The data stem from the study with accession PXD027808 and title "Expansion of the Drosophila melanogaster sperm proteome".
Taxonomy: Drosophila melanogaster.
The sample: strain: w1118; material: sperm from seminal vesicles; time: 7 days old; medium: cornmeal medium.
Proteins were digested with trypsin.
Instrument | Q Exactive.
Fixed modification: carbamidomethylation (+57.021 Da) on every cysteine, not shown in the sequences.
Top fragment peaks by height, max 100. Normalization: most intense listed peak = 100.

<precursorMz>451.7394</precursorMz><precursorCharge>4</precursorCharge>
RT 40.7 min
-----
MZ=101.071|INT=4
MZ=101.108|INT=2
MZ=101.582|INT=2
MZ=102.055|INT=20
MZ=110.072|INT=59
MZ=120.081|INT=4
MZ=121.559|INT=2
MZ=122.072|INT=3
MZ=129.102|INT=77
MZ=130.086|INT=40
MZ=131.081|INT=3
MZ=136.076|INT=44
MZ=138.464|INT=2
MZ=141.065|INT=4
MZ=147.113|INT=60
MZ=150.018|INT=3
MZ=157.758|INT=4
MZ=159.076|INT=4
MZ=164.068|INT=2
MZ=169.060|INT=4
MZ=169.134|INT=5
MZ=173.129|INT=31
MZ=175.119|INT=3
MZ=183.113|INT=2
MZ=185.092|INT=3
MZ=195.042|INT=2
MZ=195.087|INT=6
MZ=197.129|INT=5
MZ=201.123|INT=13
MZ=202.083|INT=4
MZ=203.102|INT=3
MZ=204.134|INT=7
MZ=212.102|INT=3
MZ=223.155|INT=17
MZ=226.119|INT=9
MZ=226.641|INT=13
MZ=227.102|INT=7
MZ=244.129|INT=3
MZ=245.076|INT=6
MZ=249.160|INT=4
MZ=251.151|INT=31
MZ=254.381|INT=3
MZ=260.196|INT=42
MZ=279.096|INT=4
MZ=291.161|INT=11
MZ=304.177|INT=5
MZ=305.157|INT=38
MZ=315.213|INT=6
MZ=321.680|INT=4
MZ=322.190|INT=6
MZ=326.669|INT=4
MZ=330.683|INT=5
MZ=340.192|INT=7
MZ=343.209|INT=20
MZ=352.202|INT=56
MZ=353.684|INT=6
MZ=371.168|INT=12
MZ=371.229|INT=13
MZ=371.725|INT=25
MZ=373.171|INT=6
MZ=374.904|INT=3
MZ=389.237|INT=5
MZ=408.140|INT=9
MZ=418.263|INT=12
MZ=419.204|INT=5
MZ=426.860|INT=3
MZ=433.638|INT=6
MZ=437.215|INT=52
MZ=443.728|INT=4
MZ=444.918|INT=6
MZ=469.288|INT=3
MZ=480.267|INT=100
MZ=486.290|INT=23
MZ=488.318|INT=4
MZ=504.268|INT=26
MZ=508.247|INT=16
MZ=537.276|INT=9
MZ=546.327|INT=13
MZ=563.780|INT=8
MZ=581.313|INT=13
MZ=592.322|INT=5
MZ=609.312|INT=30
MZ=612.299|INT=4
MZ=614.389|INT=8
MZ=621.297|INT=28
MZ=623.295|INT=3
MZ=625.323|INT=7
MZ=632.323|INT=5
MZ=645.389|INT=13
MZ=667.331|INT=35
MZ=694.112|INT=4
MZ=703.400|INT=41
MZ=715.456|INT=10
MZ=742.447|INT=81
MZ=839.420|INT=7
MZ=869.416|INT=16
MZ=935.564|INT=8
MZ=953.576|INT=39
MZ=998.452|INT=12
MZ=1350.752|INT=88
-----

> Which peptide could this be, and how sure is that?
HLADANNDPNKKPELK, very strong, 99%

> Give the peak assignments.
immonium K 101.108
immonium E 102.055
immonium H 110.072
y1-H2O 129.102
y1-NH3 130.086
y1 147.113
a2 223.155
b2 251.151
y2 260.196
b3-H2O 304.177
b3 322.190
y3-H2O 371.229
y3 389.237
b4-H2O 419.204
b4 437.215
y4 486.290
b5 508.247
y5 614.389
y8-H2O 935.564
y8 953.576

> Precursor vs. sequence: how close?
Theoretical m/z 451.7392; mass error +0.5 ppm.

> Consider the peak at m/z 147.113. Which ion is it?
Assignment for m/z 147.113: y1, i.e. the last residue (K), charge 1+.

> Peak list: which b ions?
b2, b3, b4 and b5.

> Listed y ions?
y1, y2, y3, y4, y5 and y8.